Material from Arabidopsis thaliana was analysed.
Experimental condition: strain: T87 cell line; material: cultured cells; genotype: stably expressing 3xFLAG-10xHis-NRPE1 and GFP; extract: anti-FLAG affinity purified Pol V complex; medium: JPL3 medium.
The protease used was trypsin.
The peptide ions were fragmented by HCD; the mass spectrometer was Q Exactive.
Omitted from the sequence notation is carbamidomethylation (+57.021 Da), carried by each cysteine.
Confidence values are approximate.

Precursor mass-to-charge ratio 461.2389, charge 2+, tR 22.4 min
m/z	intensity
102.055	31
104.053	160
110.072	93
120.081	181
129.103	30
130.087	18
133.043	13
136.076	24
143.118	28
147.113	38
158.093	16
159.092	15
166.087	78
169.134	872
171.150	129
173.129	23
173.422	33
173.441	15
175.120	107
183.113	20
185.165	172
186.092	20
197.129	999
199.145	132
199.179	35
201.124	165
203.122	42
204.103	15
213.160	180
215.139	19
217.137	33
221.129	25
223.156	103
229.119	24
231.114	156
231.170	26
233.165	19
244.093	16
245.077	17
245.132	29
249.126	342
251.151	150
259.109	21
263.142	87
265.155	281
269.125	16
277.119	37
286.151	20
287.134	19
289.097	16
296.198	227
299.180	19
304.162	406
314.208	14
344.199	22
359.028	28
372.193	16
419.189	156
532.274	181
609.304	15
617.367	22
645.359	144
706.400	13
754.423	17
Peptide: EFLLDER
Assignment confidence: secure, 99%
Mods: none | Elemental formula: C41H64N10O14 | Calculated mass: 920.4603 Da | Matched intensity: 26% | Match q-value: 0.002 | Specificity: one end was not made by the enzyme
Ion assignments:
102.055	31	a1+
104.053	160	?
110.072	93	?
120.081	181	immonium F
129.103	30	?
130.087	18	?
133.043	13	?
136.076	24	?
143.118	28	?
147.113	38	?
158.093	16	y1-NH3+
159.092	15	?
166.087	78	?
169.134	872	?
171.150	129	?
173.129	23	?
173.422	33	?
173.441	15	?
175.120	107	y1+
183.113	20	?
185.165	172	?
186.092	20	?
197.129	999	?
199.145	132	?
199.179	35	?
201.124	165	?
203.122	42	?
204.103	15	?
213.160	180	?
215.139	19	?
217.137	33	?
221.129	25	?
223.156	103	?
229.119	24	?
231.114	156	?
231.170	26	?
233.165	19	?
244.093	16	?
245.077	17	?
245.132	29	?
249.126	342	a2+
251.151	150	?
259.109	21	b2-H2O+
263.142	87	?
265.155	281	?
269.125	16	?
277.119	37	b2+
286.151	20	y2-H2O+
287.134	19	y2-NH3+
289.097	16	?
296.198	227	?
299.180	19	?
304.162	406	y2+
314.208	14	?
344.199	22	?
359.028	28	?
372.193	16	b3-H2O+
419.189	156	y3+
532.274	181	y4+
609.304	15	?
617.367	22	?
645.359	144	y5+
706.400	13	?
754.423	17	?